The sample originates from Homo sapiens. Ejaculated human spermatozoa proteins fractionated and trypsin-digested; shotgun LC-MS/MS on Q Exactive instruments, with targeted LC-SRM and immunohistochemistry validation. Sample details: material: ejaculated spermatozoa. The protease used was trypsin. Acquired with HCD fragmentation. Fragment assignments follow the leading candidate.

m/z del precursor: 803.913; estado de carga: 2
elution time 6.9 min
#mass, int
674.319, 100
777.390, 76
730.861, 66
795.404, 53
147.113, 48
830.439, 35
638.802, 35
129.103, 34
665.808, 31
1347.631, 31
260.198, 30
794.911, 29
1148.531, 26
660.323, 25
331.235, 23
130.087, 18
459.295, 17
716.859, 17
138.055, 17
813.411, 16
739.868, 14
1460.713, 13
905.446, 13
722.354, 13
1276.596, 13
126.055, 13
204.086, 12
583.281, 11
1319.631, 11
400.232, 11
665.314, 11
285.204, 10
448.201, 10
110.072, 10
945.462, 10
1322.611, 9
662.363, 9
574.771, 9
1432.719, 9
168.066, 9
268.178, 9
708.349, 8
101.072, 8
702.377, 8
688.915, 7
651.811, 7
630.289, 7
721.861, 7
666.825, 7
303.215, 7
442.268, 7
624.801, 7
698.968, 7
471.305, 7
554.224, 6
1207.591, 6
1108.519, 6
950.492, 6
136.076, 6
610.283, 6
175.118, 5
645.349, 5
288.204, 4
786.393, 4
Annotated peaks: 147.113 = y1 +K; 260.198 = y2 +I; 331.235 = y3 +A; 459.295 = y4 +Q; 645.349 = y6 +GE; 702.377 = y7 +G; 830.439 = y8 +Q; 945.462 = y9 +D; 1108.519 = y10 +Y; 1207.591 = y11 +V; 1322.611 = y12 +D; 739.868 = y13²⁺ +R; 285.204 = b2 +KR; 400.232 = b3 +D; 662.363 = b5 +VY; 777.390 = b6 +D; 905.446 = b7 +Q; 1148.531 = b10 +GGE; 574.771 = b10²⁺; 1276.596 = b11 +Q; 638.802 = b11²⁺; 1347.631 = b12 +A; 674.319 = b12²⁺; 1460.713 = b13 +I; 730.861 = b13²⁺; 129.103 = y1-H2O; 130.087 = y1-NH3; 442.268 = y4-NH3; 813.411 = y8-NH3; 268.178 = b2-NH3; 630.289 = b11-NH3²⁺; 665.314 = b12-H2O²⁺; 665.808 = b12-NH3²⁺; 721.861 = b13-H2O²⁺; 722.354 = b13-NH3²⁺; 1319.631 = a12; 1432.719 = a13; 794.911 = parent-H2O²⁺; 795.404 = parent-NH3²⁺; 101.072 = imm. Q; 136.076 = imm. Y
Suggested sequence: KRDVYDQGGEQAIK [high]
Modifications: none; Elemental formula: C68H111N21O24; Calculated monoisotopic mass: 1605.8111 Da; Intensity explained: 81%; From protein: DnaJ homolog subfamily A member 4 (DNAJA4, Q8WW22); Species: Homo sapiens; Measured neutral mass: 1605.811 Da